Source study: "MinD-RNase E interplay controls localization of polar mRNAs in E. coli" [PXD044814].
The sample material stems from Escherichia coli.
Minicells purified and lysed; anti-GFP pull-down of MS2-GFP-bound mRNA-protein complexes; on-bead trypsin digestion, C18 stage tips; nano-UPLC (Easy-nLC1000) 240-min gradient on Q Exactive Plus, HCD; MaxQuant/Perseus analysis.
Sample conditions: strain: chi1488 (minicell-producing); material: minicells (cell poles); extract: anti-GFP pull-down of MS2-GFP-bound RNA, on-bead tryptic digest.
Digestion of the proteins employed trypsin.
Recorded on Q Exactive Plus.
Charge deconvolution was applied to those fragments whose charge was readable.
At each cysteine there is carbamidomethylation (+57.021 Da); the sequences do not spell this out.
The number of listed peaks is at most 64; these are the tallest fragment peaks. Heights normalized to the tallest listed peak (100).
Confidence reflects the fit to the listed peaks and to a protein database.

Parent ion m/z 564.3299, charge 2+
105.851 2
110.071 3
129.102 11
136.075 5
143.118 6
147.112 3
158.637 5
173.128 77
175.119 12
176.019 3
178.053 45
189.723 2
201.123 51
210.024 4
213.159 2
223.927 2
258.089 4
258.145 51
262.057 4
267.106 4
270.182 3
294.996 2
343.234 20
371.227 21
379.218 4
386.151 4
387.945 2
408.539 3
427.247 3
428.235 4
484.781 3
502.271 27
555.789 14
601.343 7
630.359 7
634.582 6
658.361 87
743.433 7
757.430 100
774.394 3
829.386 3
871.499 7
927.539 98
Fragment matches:
mz,ion
175.119,y1
502.271,y5
601.343,y6
658.361,y7
757.430,y8
379.218,y8^2
927.539,y10
201.123,b2
258.145,b3
371.227,b4
427.247,y9-NH3^2
173.128,a2
343.234,a4
213.159,int. IV
270.182,int. VGI
Putative IDs:
- TVGIVGVGNVGR (almost certain, 99%)
PTMs: none; Mass error: -0.5 ppm; Explained intensity: 77%; Bonds covered: 7 of 11; From protein: Erythronate-4-phosphate dehydrogenase (pdxB, Q8XCR0); Organism: Escherichia coli; Stretches of unproven order: T1-V2, G8-G11